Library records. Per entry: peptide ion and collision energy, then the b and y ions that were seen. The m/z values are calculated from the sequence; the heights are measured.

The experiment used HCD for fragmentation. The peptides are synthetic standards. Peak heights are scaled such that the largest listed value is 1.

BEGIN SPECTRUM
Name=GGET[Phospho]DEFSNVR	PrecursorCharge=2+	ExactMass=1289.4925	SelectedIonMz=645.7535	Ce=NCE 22
#Mass|RelativeIntensity|label
115.0502|0.100|b2
175.1190|0.200|y1
244.0928|0.150|b3
274.1874|0.150|y2
388.2303|0.250|y3
475.2623|0.600|y4
540.1337|0.260|b5
588.7321|0.180|y9++
622.3307|1.000|y5
669.1763|0.230|b6
751.3734|0.550|y6
816.2448|0.100|b7
866.4003|0.370|y7
903.2768|0.060|b8
1047.4143|0.140|y8
1116.3882|0.060|b10
END SPECTRUM

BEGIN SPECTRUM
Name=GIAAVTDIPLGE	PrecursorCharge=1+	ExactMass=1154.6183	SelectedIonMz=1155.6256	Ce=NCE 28
#Mass|RelativeIntensity|label
171.1128|0.060|b2
242.1499|0.190|b3
313.1870|0.410|b4
412.2554|0.490|b5
415.2187|1.000|y4
513.3031|0.190|b6
528.3028|0.110|y5
628.3301|0.950|b7
741.4141|0.670|b8
838.4669|0.130|b9
951.5510|0.060|b10
END SPECTRUM

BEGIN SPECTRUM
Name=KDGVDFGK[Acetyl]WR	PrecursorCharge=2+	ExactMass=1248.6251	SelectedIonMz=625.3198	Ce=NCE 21
#Mass|RelativeIntensity|label
175.1190|0.110|y1
244.1292|0.270|b2
361.1983|0.050|y2
400.2191|0.160|b4
515.2460|0.520|b5
588.3253|0.260|y4
662.3144|0.110|b6
735.3937|0.810|y5
850.4206|0.550|y6
889.4414|0.050|b8
949.4890|0.040|y7
1006.5105|0.520|y8
1075.5208|0.040|b9
1121.5375|1.000|y9
END SPECTRUM

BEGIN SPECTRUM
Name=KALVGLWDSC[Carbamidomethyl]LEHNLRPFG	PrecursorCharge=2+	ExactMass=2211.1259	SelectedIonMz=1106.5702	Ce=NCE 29
#Mass|RelativeIntensity|label
200.1394|0.100|b2
313.2234|0.400|b3
320.1605|0.140|y3
412.2918|0.970|b4
469.3133|0.330|b5
476.2616|0.430|y4
582.3973|1.000|b6
589.3456|0.300|y5
665.3221|0.310|y11++
703.3886|0.590|y6
722.8355|0.080|y12++
768.4767|0.450|b7
815.8752|0.130|y13++
840.4475|0.960|y7
872.4172|0.110|y14++
883.5036|0.830|b8
900.9279|0.440|y15++
946.9936|0.850|b16++
950.4622|0.620|y16++
969.4901|0.520|y8
1007.0042|0.940|y17++
1042.5227|0.710|y18++
1069.0542|0.210|b18++
1082.5741|0.320|y9
1130.5663|0.170|b10
1242.6049|0.180|y10
1243.6504|0.140|b11
1329.6368|0.850|y11
1372.6930|0.190|b12
1444.6638|0.450|y12
1630.7430|0.160|y13
END SPECTRUM

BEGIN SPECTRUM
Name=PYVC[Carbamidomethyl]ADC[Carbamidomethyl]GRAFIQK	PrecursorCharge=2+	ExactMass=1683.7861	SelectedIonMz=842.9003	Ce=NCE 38
#Mass|RelativeIntensity|label
147.1128|0.140|y1
261.1234|1.000|b2
275.1714|0.080|y2
360.1918|0.170|b3
535.3239|0.050|y4
606.3610|0.040|y5
706.2865|0.040|b6
819.4835|0.050|y7
979.5142|0.390|y8
1079.4397|0.040|b9
1094.5411|0.190|y9
1165.5782|0.230|y10
1297.5453|0.090|b11
1325.6089|0.440|y11
1424.6774|0.300|y12
1587.7406|0.050|y13
END SPECTRUM

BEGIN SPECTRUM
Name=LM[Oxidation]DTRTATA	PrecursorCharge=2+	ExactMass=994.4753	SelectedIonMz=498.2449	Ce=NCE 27
#Mass|RelativeIntensity|label
191.1026|0.330|y2
261.1267|0.190|b2
262.1397|0.020|y3
367.6787|0.040|b6++
376.1537|0.080|b3
403.1973|0.210|b7++
441.7029|0.200|y8++
453.7211|0.530|b8++
519.2885|0.060|y5
620.3362|0.160|y6
633.3025|0.040|b5
734.3502|0.050|b6
735.3632|1.000|y7
805.3873|0.330|b7
882.3986|0.240|y8
906.4349|0.070|b8
END SPECTRUM

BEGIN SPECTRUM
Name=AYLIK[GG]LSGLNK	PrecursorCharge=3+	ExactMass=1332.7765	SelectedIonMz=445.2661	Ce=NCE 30
#Mass|RelativeIntensity|label
147.1128|0.130|y1
235.1077|0.830|b2
259.6503|0.020|y5++
261.1557|0.380|y2
348.1918|0.350|b3
374.2398|0.080|y3
408.7525|0.150|b6++
431.2613|0.390|y4
437.2613|0.340|y7++
461.2758|0.060|b4
493.8033|0.420|y8++
518.2933|1.000|y5
550.3453|0.170|y9++
631.3774|0.850|y6
631.8770|0.050|y10++
703.4138|0.060|b5
816.4978|0.080|b6
873.5153|0.670|y7
986.5993|0.120|y8
END SPECTRUM

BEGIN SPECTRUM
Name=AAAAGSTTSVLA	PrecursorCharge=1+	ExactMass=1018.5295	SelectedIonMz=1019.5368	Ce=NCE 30
#Mass|RelativeIntensity|label
143.0815|0.149|b2
203.1390|0.149|y2
214.1186|0.638|b3
285.1557|0.575|b4
342.1772|1.000|b5
429.2092|0.873|b6
490.2871|0.043|y5
530.2569|0.702|b7
631.3046|0.553|b8
718.3366|0.447|b9
735.3883|0.128|y8
817.4050|0.277|b10
930.4891|0.234|b11
END SPECTRUM